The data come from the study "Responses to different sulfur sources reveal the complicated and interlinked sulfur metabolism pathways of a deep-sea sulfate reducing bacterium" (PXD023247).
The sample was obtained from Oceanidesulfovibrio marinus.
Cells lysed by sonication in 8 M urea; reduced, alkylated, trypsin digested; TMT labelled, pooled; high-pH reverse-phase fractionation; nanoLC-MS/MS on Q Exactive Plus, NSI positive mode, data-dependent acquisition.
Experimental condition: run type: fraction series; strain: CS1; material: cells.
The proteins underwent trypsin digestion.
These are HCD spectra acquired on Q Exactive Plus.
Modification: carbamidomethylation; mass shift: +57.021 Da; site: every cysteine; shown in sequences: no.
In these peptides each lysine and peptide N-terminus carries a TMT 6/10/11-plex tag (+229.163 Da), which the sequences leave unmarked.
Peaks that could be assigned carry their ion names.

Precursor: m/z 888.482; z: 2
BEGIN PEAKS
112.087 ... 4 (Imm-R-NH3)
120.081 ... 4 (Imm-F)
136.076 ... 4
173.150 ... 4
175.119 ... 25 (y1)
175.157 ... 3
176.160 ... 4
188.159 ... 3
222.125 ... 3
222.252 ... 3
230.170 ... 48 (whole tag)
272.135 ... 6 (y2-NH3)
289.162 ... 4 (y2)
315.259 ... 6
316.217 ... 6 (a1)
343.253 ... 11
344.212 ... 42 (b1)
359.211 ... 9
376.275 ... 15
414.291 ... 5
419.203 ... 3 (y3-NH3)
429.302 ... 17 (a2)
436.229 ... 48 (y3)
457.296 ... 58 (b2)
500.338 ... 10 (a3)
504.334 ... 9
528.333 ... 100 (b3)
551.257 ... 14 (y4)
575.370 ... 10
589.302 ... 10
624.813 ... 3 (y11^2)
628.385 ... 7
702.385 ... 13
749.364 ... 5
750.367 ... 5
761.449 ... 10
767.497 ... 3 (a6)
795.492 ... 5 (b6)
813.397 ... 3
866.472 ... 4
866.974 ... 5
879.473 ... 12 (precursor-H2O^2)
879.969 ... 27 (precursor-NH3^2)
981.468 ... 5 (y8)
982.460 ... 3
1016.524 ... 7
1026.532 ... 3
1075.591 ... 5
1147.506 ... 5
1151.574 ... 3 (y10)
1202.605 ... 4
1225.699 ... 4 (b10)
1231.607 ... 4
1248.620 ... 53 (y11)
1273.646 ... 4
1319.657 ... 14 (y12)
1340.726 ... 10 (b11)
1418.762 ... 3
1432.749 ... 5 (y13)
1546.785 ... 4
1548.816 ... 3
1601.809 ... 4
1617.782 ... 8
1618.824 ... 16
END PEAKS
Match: NLAPGLSTLEDFNR, probability 0.99
Modifications: only the fixed ones
Formula: C75[13C]4H127N20[15N]O25
Calculated mass: 1774.9417 Da
Bond coverage: 9 of 13
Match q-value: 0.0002
Protein match: Amino acid ABC transporter substrate-binding protein (DQK91_17565, A0A6P1ZCS0)
Protein positions: 140-153
Neutral mass: 1774.949 Da
Order not shown by the fragments: G5-L6, S7-E10